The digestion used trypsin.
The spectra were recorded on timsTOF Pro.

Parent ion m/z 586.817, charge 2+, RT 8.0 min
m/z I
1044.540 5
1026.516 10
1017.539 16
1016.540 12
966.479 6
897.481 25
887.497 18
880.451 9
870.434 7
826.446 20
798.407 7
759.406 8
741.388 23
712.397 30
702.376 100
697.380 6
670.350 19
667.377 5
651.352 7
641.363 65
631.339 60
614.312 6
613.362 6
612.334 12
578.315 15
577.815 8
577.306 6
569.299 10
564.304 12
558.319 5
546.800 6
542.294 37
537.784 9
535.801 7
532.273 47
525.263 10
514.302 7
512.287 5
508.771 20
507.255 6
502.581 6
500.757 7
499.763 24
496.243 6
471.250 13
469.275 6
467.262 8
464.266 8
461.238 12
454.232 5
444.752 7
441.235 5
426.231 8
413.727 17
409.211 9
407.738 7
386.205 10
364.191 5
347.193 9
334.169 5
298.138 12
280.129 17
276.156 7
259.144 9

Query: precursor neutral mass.
The value is 1171.619 Da, the product of (m/z − 1.00728) and 2.

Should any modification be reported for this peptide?
Yes. To be listed: carbamidomethylation on K4.

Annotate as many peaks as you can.
276.156 = y2 +EK; 347.193 = y3 +A; 461.238 = y4 +N; 532.273 = y5 +A; 631.339 = y6 +V; 702.376 = y7 +A; 887.497 = y8 +K(+57.02); 1016.540 = y9 +E; 508.771 = y9++; 471.250 = b4; 542.294 = b5 +A; 641.363 = b6 +V; 712.397 = b7 +A; 826.446 = b8 +N; 413.727 = b8++; 897.481 = b9 +A; 1026.516 = b10 +E; 614.312 = y6-NH3; 499.763 = y9-H2O++; 454.232 = b4-NH3; 525.263 = b5-NH3; 880.451 = b9-NH3; 514.302 = a5; 577.815 = prec-H2O++; 578.315 = prec-NH3++; 386.205 = int(EK(+57.02)A)

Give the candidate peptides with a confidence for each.
GVEK(+57.02)AVANAEK
Match probability: 0.90

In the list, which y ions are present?
y2, y3, y4, y5, y6, y7, y8 and y9.

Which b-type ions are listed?
b4, b5, b6, b7, b8, b9 and b10.

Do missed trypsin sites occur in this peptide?
None present.